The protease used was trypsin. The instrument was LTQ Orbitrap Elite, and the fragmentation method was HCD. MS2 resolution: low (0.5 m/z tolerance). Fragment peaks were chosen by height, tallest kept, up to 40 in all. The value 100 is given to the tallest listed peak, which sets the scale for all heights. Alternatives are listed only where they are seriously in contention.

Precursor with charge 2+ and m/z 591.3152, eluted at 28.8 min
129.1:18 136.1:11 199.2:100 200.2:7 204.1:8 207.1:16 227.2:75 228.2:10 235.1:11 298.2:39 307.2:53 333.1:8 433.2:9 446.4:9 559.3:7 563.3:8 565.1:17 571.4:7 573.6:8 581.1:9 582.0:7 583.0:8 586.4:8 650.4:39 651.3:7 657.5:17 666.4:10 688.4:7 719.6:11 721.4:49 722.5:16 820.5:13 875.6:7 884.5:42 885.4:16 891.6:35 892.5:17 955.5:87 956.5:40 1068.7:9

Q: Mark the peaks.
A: 129.1 [y1-H2O]; 136.1 [Y immonium]; 199.2 [a2]; 204.1 [y2]; 227.2 [b2]; 298.2 [b3]; 333.1 [y3]; 446.4 [y4]; 571.4 [b6-H2O]; 650.4 [y6]; 651.3 [y6 isotope]; 721.4 [y7]; 722.5 [y7 isotope]; 884.5 [y8]; 885.4 [y8 isotope]; 955.5 [y9]; 956.5 [y9 isotope]; 1068.7 [y10]

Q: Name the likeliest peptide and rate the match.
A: LLAYAGM[Oxidation]LEGK
P(correct): 99%

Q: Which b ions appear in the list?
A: b2 and b3.

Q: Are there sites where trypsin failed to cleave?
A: Missed cleavages: none.

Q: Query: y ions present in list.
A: y2, y3, y4, y6, y7, y8, y9 and y10.

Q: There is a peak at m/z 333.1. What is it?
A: m/z 333.1 = y3; the last 3 residues (EGK), charge 1+.